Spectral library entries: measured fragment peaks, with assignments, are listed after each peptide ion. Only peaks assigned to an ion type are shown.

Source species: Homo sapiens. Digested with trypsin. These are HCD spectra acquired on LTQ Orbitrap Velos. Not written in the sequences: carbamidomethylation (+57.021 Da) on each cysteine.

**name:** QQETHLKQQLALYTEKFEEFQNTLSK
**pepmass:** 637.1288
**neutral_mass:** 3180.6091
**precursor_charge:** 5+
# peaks
101.07: 234 (a1), 102.05: 90 (imm(E)), 110.07: 78 (imm(H)), 120.08: 1000 (imm(F)), 129.10: 534 (y1-H2O), 130.09: 82 (y1-NH3)
136.08: 480 (imm(Y)), 147.11: 133 (y1), 173.13: 169 (LS-CO internal), 201.12: 102 (LS internal), 234.14: 222 (y2), 240.10: 131 (b2-NH3)
242.15: 37 (QL internal), 257.12: 43 (b2), 277.12: 50 (FE internal), 347.23: 66 (y3), 368.15: 44 (b3-H2O), 448.27: 80 (y4)
545.29: 36 (y5-NH3), 562.32: 221 (y5), 607.24: 47 (b5-NH3), 644.34: 35 (b11-H2O²⁺), 673.35: 68 (y6-NH3), 690.38: 147 (y6)
720.33: 38 (b6-NH3), 737.35: 68 (b6), 837.44: 98 (y7), 847.44: 39 (b7-H2O), 882.42: 42 (y14²⁺), 966.48: 84 (y8)
1095.53: 72 (y9), 1242.59: 99 (y10)
$$$$
Chance of being right: 99%